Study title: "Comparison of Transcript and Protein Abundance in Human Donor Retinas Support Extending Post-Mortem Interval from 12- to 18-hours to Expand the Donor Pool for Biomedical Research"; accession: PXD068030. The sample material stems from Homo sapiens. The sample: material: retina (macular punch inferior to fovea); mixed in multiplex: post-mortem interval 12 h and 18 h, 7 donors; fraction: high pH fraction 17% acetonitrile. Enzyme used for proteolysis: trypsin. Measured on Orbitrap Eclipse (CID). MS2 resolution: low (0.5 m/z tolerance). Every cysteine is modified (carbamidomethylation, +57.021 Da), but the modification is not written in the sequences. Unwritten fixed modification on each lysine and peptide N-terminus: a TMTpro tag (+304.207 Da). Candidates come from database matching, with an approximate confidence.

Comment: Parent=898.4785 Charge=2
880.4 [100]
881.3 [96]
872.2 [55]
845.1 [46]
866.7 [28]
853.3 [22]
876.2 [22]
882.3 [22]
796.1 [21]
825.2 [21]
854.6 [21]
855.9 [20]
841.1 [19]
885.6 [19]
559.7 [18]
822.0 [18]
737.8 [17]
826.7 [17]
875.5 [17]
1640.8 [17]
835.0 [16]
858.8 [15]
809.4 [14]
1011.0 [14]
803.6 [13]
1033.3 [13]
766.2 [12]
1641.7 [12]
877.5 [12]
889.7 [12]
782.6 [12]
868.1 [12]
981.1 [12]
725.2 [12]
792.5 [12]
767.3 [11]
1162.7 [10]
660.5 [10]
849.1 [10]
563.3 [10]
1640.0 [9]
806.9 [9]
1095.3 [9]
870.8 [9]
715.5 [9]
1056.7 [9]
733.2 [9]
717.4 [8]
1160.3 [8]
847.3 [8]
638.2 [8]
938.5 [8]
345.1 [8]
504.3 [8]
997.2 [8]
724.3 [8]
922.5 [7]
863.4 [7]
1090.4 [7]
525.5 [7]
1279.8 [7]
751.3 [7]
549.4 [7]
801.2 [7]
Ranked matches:
1. AASTASTNSAIINDR (0.60)
2. SQEM[Oxidation]GGAERALVAR via the M+1 peak (0.05)
Precursor neutral mass: 1794.942 Da
Ions assigned for the first candidate: 1090.4 is y10+ | 1279.8 is b11+ | 889.7 is precursor-H2O++